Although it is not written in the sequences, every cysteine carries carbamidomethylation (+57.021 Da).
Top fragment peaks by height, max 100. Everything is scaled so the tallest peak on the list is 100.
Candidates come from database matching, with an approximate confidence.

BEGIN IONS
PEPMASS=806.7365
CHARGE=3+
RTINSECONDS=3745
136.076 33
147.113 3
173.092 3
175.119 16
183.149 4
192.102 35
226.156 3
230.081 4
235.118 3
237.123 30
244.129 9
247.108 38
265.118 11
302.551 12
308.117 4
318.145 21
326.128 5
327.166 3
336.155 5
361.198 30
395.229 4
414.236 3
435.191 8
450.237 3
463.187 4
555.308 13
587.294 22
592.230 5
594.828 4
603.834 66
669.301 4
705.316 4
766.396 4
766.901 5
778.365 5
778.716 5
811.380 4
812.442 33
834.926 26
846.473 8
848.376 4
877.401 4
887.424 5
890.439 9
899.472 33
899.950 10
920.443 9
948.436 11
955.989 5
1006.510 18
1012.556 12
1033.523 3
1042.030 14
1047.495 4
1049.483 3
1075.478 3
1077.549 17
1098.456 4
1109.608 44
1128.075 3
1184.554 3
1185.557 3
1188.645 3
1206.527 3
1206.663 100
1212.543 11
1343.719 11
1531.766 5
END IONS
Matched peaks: 175.119 (y1) | 361.198 (y2) | 587.294 (y4) | 812.442 (y6) | 899.472 (y7) | 450.237 (y7++) | 1012.556 (y8) | 1109.608 (y9) | 555.308 (y9++) | 1206.663 (y10) | 603.834 (y10++) | 1343.719 (y11) | 766.396 (y13++) | 834.926 (y14++) | 955.989 (y16++) | 1006.510 (y17++) | 1042.030 (y18++) | 1077.549 (y19++) | 1128.075 (y20++) | 265.118 (b2) | 336.155 (b3) | 887.424 (b8) | 1075.478 (b10) | 1212.543 (b11) | 1188.645 (y10-H2O) | 594.828 (y10-H2O++) | 890.439 (y15-H2O++) | 1033.523 (y18-NH3++) | 247.108 (b2-H2O) | 318.145 (b3-H2O) | 237.123 (a2) | 1047.495 (a10) | 1184.554 (a11) | 173.092 (int. TA) | 226.156 (int. PK) | 235.118 (int. HP) | 244.129 (int. TAA) | 326.128 (int. HGM) | 395.229 (int. PPIS) | 463.187 (int. HGMH) | 136.076 (Y immonium) | 766.901 (y13++ isotope) | 1185.557 (a11 isotope)
Best hit: YTAATLEHGMHPPISPKPEWR
Conf.: 99%
Other possibilities: none in contention
Modifications: none | Molecular formula: C110H164N30O30S | Calculated mass: 2417.1950 Da | Precursor error: -3.0 ppm | Backbone bonds with an ion: 16 of 20 | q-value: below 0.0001 | Protein match: phosphoenolpyruvate carboxylase (KK1_014855, A0A151SX88) | Taxon: Cajanus cajan | Observed mass: 2417.188 Da

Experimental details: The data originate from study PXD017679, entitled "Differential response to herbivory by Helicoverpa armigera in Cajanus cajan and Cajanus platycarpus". This sample is of Cajanus cajan origin. Leaf protein extraction, FASP digestion with trypsin, C18 stage-tip cleanup, LC-MS/MS on Q Exactive HF. The sample: material: leaf. The proteins underwent trypsin digestion. Instrument used: Q Exactive HF.